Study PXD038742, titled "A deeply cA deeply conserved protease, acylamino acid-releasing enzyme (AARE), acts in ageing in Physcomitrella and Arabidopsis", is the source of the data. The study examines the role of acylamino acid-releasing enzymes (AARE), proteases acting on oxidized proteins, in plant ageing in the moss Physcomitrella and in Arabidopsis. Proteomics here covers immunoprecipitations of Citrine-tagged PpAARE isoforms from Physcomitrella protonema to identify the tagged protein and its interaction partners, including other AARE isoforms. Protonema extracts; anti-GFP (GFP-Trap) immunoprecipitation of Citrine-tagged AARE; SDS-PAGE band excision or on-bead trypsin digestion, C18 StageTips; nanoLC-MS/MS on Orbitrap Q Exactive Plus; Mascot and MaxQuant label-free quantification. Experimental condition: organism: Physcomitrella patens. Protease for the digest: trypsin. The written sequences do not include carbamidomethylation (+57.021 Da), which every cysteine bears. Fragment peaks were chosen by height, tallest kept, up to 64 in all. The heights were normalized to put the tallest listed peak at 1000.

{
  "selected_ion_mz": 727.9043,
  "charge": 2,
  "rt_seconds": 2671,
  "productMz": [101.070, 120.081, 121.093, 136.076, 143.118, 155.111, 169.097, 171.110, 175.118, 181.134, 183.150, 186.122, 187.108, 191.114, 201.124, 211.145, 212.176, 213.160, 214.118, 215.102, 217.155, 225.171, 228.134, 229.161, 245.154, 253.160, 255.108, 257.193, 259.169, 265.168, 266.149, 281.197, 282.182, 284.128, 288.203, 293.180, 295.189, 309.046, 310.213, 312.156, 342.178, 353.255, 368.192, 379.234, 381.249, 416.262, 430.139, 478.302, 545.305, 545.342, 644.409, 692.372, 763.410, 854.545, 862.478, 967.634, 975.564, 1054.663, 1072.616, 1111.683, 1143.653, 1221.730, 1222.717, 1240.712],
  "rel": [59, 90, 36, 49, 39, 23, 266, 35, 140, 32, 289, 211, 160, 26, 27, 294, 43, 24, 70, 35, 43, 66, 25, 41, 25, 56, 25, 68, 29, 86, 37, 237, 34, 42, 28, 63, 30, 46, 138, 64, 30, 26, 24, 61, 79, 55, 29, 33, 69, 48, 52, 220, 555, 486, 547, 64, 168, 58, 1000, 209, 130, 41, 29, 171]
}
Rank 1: DVPAPLVAFEQLR, probability 99%
Modified residues: none
Formula: C67H107N17O19
Monoisotopic mass: 1453.7929 Da
Mass error: +0.8 ppm
Matched intensity: 65%
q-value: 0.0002
Measured neutral mass: 1453.794 Da
Order not shown by the fragments: D1-V2
Identified fragments:
1072.616: y9
763.410: y6
862.478: y7
211.145: internal-PL
183.150: internal-PL-CO
169.097: internal-PA
692.372: y5
1240.712: y11
975.564: y8
187.108: a2
175.118: y1
310.213: internal-PLV
1143.653: y10
120.081: imm F
381.249: internal-APLV
545.305: y4
312.156: b3
379.234: internal-PAPL
101.070: imm Q
416.262: y3
266.149: internal-PAP
215.102: b2
282.182: internal-APL
478.302: internal-PAPLV
288.203: y2
213.160: internal-LV
Likely also present: NVQGSLPIVGLLSR [z=2] - b2 214.118, b3 342.178, y5 545.342, y6 644.409, y8 854.545, y9 967.634, y10 1054.663, y11 1111.683